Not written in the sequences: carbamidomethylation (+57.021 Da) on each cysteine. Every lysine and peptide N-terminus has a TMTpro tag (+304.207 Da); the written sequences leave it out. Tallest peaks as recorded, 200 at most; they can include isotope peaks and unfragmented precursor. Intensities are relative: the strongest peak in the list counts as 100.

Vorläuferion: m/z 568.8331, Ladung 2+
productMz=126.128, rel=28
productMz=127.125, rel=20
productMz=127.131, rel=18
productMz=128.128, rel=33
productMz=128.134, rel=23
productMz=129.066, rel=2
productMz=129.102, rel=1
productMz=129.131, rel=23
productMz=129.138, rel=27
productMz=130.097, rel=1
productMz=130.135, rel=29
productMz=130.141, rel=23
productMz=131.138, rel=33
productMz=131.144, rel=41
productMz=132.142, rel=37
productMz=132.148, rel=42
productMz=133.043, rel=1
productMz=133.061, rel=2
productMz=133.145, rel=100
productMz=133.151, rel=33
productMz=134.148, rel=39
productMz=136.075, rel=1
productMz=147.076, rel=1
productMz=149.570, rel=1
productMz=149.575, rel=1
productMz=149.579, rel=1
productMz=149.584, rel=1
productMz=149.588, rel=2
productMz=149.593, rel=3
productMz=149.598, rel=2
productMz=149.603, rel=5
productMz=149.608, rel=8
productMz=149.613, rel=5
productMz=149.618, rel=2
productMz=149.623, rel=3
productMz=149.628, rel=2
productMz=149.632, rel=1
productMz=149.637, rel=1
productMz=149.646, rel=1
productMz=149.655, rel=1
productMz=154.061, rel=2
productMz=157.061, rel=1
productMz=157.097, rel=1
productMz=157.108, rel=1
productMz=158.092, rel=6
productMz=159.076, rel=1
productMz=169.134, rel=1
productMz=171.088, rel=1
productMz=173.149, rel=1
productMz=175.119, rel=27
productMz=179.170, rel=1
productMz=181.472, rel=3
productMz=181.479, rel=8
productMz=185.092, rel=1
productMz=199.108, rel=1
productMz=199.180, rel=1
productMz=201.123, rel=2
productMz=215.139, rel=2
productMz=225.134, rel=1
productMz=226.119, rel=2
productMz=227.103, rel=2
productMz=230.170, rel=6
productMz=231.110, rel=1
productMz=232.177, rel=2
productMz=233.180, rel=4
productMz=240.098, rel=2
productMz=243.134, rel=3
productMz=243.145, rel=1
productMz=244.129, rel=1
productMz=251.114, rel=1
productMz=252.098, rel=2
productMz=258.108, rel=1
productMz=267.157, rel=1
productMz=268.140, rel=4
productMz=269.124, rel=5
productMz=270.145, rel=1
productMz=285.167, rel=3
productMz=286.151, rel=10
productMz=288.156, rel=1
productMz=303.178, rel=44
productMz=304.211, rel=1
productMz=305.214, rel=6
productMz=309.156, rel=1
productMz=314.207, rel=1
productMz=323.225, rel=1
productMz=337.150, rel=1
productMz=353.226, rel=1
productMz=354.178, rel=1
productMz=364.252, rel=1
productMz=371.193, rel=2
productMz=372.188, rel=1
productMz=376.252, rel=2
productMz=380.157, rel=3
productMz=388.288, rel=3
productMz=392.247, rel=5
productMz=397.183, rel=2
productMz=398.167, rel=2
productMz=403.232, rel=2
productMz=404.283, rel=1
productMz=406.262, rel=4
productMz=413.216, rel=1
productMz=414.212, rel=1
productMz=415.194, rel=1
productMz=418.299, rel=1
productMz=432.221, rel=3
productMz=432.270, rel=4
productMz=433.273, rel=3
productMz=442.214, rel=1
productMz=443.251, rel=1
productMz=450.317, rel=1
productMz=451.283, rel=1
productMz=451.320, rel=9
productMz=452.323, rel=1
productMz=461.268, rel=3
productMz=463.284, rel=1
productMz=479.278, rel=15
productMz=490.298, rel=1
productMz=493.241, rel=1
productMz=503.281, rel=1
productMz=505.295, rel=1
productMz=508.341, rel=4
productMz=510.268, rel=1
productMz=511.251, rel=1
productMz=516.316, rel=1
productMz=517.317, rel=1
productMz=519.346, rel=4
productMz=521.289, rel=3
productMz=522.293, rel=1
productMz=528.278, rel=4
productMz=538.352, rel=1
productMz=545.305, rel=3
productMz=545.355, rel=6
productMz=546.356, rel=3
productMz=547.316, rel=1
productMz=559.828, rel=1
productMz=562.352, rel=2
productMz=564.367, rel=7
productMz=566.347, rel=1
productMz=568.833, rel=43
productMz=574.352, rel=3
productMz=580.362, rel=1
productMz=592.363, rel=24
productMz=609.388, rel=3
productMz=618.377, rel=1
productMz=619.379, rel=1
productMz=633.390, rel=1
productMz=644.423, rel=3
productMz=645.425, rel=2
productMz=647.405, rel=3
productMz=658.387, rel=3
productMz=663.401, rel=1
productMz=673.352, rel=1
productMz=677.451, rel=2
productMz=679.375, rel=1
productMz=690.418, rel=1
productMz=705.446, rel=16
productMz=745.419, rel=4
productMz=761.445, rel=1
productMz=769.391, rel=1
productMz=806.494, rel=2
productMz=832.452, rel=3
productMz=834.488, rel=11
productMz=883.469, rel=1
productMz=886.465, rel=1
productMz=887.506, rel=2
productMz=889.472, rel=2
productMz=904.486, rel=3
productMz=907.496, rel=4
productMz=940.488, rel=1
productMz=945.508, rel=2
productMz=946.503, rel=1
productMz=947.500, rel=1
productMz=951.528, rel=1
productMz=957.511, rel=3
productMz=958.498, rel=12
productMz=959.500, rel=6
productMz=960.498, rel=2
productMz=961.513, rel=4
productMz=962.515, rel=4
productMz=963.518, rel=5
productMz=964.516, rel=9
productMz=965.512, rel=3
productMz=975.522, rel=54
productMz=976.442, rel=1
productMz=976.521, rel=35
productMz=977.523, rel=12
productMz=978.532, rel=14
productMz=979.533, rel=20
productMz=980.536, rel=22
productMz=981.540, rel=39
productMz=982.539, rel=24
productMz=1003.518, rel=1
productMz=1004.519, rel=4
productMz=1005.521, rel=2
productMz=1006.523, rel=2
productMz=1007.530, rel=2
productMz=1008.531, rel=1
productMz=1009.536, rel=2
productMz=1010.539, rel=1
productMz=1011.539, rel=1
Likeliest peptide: SSLLEQR, probability 0.85 or SSILEQR, probability 0.15
The sequence fits with Ile and with Leu.
PTMs: only the fixed ones
Formula: C42[13C]7H86N12[15N]2O16
Theoretical neutral mass: 1135.6522 Da
Precursor mass error: -0.5 ppm
Explained intensity: 60%
Bond coverage: 6 of 6
Residues whose order the peaks leave open: none
Assignments for the leading candidate: tag reporter (126.128); tag reporter (127.125); tag reporter (127.131); tag reporter (128.128); tag reporter (128.134); tag reporter (129.131); tag reporter (129.138); tag reporter (130.135); tag reporter (130.141); tag reporter (131.138); tag reporter (131.144); tag reporter (132.142); tag reporter (132.148); tag reporter (133.145); tag reporter (133.151); tag reporter (134.148); y1-H2O (157.108); y1-NH3 (158.092); y1 (175.119); y2-H2O (285.167); y2-NH3 (286.151); y2 (303.178); whole tag (305.214); int. SLL (314.207); a1 (364.252); int. LEQ (371.193); b1 (392.247); y3-H2O (414.212); y3-NH3 (415.194); y3 (432.221); int. SLLE (443.251); a2 (451.283); b2-H2O (461.268); b2 (479.278); y4-NH3 (528.278); y4 (545.305); precursor-H2O 2+ (559.828); a3 (564.367); precursor 2+ (568.833); b3-H2O (574.352); b3 (592.363); y5 (658.387); a4 (677.451); b4 (705.446); y6 (745.419); a5 (806.494); b5 (834.488)

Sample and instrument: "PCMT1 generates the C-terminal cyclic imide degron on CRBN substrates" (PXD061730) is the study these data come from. Species in the dataset: Homo sapiens and Mus musculus. The digesting enzyme was trypsin. The peptide ions were fragmented by HCD; the mass spectrometer was Orbitrap Eclipse.